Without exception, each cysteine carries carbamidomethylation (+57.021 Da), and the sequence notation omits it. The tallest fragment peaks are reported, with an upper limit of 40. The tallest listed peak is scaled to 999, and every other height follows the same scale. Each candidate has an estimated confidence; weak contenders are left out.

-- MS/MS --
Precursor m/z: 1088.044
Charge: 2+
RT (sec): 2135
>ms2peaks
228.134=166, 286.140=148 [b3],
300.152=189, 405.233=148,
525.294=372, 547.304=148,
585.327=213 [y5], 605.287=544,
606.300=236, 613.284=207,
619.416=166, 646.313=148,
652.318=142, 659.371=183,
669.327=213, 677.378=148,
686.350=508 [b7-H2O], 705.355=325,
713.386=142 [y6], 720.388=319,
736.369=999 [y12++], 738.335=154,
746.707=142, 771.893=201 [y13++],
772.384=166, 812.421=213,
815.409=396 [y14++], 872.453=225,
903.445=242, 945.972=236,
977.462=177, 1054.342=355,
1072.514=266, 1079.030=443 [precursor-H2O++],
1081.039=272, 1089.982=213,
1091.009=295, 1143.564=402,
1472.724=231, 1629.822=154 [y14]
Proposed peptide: GVEFLSAPPHTYYQAIPER
Conf.: 90%
Modified residues: none
Elemental formula: C101H147N25O29
Monoisotopic mass: 2174.0797 Da
Share of listed intensity explained: 31%
Bond coverage: 6 of 18
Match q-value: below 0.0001
Residues whose order the peaks leave open: G1-E3, F4-L5, P8-Y13, A15-R19

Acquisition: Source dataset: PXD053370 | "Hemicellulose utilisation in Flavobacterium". The sample material stems from Flavobacterium sp. F52. Experimental condition: strain: DSM2064 (UW101); material: whole cells; medium: minimal A medium with xyloglucan. Protease used: trypsin. What were the spectra measured on? Orbitrap Fusion.